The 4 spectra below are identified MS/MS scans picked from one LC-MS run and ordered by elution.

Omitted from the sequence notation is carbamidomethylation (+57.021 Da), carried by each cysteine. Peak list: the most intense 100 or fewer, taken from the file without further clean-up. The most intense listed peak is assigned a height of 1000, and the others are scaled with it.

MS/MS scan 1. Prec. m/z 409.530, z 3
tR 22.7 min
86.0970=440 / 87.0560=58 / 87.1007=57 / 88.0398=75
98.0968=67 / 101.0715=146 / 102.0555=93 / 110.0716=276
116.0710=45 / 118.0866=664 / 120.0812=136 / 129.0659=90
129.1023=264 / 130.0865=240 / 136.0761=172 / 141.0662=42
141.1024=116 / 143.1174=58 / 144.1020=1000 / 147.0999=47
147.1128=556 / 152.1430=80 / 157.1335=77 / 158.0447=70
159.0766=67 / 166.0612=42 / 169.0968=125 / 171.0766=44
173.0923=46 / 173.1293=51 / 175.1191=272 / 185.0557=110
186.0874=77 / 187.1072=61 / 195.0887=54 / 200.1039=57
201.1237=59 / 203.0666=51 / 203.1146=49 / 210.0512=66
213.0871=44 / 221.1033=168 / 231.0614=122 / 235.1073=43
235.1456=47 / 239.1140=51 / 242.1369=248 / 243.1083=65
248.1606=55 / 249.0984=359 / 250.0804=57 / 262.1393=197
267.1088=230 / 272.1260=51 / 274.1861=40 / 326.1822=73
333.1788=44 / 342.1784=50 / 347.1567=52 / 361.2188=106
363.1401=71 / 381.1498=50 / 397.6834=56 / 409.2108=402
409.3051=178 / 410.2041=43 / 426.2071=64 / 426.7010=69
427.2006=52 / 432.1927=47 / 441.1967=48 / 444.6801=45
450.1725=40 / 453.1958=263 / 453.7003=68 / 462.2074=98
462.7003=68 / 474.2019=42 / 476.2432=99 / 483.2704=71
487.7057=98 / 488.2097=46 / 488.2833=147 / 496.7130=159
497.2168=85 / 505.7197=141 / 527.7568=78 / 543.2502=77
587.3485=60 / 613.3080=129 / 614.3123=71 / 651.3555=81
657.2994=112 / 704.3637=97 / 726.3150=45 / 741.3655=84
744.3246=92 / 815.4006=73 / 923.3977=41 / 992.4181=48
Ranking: {"EHNSSRPDSVV": "95%"}
Modified residues: none
Calculated mass: 1225.5687 Da
Share of listed intensity explained: 25%
Interpreted peaks: y1 = 118.0866 | b2-H2O = 249.0984 | imm(H) = 110.0716 | b8-H2O^2 = 453.1958 | b2 = 267.1088 | b9-H2O^2 = 496.7130 | b9^2 = 505.7197 | b8^2 = 462.2074 | a1 = 102.0555 | b9-H2O^2 iso1 = 497.2168 | imm(D) = 88.0398 | b3-H2O = 363.1401 | b8-H2O^2 iso1 = 453.7003 | imm(N) = 87.0560 | b6-H2O^2 = 347.1567 | a2 = 239.1140 | b3 = 381.1498 | b9-H2O = 992.4181 | b8 = 923.3977 | b4-H2O = 450.1725

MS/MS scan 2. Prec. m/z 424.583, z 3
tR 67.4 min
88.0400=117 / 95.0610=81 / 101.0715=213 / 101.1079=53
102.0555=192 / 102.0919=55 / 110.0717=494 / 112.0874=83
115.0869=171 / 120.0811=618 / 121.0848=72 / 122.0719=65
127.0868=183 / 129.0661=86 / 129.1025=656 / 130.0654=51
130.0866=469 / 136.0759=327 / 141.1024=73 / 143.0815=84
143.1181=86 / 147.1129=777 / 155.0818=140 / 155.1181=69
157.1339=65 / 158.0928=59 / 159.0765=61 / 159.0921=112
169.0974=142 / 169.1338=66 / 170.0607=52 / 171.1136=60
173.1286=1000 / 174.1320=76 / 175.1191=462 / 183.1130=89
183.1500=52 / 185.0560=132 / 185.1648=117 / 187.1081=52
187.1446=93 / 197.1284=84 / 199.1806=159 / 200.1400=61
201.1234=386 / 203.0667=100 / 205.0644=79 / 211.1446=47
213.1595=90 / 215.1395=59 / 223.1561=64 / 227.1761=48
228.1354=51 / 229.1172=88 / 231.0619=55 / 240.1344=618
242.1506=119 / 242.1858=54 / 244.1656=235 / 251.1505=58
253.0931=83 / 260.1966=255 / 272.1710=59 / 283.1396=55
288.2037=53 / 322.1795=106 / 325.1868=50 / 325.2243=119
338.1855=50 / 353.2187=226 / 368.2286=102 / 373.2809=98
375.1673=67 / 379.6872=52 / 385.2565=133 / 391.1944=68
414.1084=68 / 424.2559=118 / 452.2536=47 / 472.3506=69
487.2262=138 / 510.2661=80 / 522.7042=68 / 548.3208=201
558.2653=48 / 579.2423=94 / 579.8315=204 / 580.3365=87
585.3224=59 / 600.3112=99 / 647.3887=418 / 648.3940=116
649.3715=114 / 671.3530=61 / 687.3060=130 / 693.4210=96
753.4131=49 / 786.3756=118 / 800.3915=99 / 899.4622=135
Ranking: {"ITRNDAEVLLK": "99%"}
Modified residues: none
Calculated mass: 1270.7245 Da
Share of listed intensity explained: 26%
Interpreted peaks: y1 = 147.1129 | y1-H2O = 129.1025 | y1-NH3 = 130.0866 | y2 = 260.1966 | y10^2 = 579.8315 | imm(E) = 102.0555 | b8 = 899.4622 | imm(D) = 88.0400 | b7 = 800.3915 | b5 = 600.3112 | y3 = 373.2809 | y3^2 = 187.1446 | y10^2 iso1 = 580.3365 | b2-H2O = 197.1284 | imm(R-NH3) = 112.0874 | y4 = 472.3506 | b6 = 671.3530 | b2 = 215.1395 | y2-H2O = 242.1858 | imm(K) = 101.1079

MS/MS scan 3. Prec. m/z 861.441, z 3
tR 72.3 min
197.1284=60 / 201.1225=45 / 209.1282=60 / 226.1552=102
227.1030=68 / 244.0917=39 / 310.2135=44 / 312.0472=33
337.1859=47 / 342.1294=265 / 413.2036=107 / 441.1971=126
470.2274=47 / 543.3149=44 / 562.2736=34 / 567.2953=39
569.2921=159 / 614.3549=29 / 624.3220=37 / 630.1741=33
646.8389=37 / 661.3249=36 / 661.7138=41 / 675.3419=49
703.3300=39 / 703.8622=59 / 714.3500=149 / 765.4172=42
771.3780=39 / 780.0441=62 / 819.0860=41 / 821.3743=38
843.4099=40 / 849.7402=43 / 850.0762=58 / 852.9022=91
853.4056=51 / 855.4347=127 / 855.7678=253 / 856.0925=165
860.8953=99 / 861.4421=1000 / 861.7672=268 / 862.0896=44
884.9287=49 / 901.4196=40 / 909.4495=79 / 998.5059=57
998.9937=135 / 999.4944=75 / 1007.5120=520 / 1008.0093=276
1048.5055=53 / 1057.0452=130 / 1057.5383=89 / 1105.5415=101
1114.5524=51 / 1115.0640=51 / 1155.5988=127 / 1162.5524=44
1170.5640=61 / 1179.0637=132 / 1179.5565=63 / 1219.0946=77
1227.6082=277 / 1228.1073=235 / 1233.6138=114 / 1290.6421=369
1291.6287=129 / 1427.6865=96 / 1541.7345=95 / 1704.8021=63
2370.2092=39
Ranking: {"KPEDVPVLYNHGGAYNERPAEVK": "99%"}
Modified residues: none
Calculated mass: 2581.2925 Da
Share of listed intensity explained: 79%
Interpreted peaks: p^3 = 861.4421 | y18^2 = 1007.5120 | y12 = 1290.6421 | y22^2 = 1227.6082 | y18^2 iso1 = 1008.0093 | PED internal = 342.1294 | p-NH3^3 = 855.7678 | y22^2 iso1 = 1228.1073 | b5 = 569.2921 | y13^2 = 714.3500 | y18-NH3^2 = 998.9937 | y21^2 = 1179.0637 | y19^2 = 1057.0452 | b10 = 1155.5988 | p-H2O^3 = 855.4347 | PEDV internal = 441.1971 | y11 = 1233.6138 | b2 = 226.1552 | y20-H2O^2 = 1105.5415 | y13 = 1427.6865 | y14 = 1541.7345 | y15^2 = 852.9022 | y19^2 iso1 = 1057.5383 | y16^2 = 909.4495 | y22-NH3^2 = 1219.0946 | y18-NH3^2 iso1 = 999.4944 | b4-NH3^2 = 227.1030 | y21^2 iso1 = 1179.5565 | y15 = 1704.8021 | y21-NH3^2 = 1170.5640 | VP internal = 197.1284 | b2-NH3 = 209.1282 | b13^2 = 703.8622 | y18-H2O^2 = 998.5059 | y15^2 iso1 = 853.4056 | y20^2 iso1 = 1115.0640 | y20^2 = 1114.5524 | b12^2 = 675.3419 | b4 = 470.2274 | b3-H2O = 337.1859 | PVL internal = 310.2135 | y5 = 543.3149 | b7 = 765.4172 | y14^2 = 771.3780 | NE internal = 244.0917 | b11^2 = 646.8389

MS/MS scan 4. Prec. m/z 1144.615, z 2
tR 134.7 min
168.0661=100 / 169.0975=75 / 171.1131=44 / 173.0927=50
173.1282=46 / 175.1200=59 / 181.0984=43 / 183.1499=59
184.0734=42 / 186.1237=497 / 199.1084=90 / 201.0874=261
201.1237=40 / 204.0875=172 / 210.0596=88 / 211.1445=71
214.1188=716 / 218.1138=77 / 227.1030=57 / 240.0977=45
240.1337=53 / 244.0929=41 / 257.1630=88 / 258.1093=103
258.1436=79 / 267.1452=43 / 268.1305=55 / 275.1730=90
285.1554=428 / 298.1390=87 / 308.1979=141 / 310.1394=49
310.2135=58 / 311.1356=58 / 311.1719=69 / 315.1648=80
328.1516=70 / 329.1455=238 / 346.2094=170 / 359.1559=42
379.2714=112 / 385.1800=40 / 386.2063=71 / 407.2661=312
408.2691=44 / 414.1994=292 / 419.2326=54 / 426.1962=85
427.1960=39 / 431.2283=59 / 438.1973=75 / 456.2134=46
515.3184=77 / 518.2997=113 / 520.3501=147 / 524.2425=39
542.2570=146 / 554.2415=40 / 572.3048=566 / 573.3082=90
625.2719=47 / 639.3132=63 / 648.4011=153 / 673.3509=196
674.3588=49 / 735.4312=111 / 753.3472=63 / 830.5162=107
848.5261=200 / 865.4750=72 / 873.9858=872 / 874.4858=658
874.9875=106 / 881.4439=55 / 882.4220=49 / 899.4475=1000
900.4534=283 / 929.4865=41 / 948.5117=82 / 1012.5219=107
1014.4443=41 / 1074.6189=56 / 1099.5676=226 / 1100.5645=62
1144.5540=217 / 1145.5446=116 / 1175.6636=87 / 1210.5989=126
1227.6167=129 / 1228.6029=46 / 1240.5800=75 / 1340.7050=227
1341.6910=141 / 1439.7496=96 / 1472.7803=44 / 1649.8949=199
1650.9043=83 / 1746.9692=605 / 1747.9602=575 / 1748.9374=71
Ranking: {"NVAEQPPLVLQSLPETPEAQK": "99%"}
Modified residues: none
Calculated mass: 2287.2060 Da
Share of listed intensity explained: 78%
Interpreted peaks: y8 = 899.4475 | y16^2 = 873.9858 | b2 = 214.1188 | y16^2 iso1 = 874.4858 | y16 = 1746.9692 | y16 iso1 = 1747.9602 | y5 = 572.3048 | a2 = 186.1237 | b3 = 285.1554 | PPLV internal = 407.2661 | b4 = 414.1994 | y8 iso1 = 900.4534 | AE internal = 201.0874 | AEQ internal = 329.1455 | y12 = 1340.7050 | y10 = 1099.5676 | y15 = 1649.8949 | y6 = 673.3509 | y3 = 346.2094 | PPLVL internal = 520.3501 | b5 = 542.2570 | PPL internal = 308.1979 | y11 = 1227.6167 | y11-NH3 = 1210.5989 | y9 = 1012.5219 | y16^2 iso2 = 874.9875 | EQ internal = 258.1093 | y5 iso1 = 573.3082 | TP internal = 199.1084 | y2 = 275.1730 | a3 = 257.1630 | PEA internal = 298.1390 | AEQP internal = 426.1962 | y15 iso1 = 1650.9043 | b9 = 948.5117 | y2-NH3 = 258.1436 | y16-NH3^2 = 865.4750 | a4 = 386.2063 | PL internal = 211.1445 | PET internal = 328.1516 | b6 = 639.3132 | y10 iso1 = 1100.5645 | PL-CO internal = 183.1499 | PLV internal = 310.2135 | AEQ-H2O internal = 311.1356 | PE internal = 227.1030 | y8-H2O = 881.4439 | b3-NH3 = 268.1305 | AE-CO internal = 173.0927 | PET-H2O internal = 310.1394 | y6 iso1 = 674.3588 | y8-NH3 = 882.4220 | SL-CO internal = 173.1282 | EQ-H2O internal = 240.0977 | PPLV internal iso1 = 408.2691 | VA internal = 171.1131 | TP-H2O internal = 181.0984 | b3-H2O = 267.1452 | SL internal = 201.1237 | b5-H2O = 524.2425 | AEQP internal iso1 = 427.1960

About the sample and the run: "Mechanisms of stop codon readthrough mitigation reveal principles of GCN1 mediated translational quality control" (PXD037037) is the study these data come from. Species in the dataset: Caenorhabditis elegans and Homo sapiens. Proteolysis: trypsin. Instrument = Q Exactive HF; fragmentation = HCD.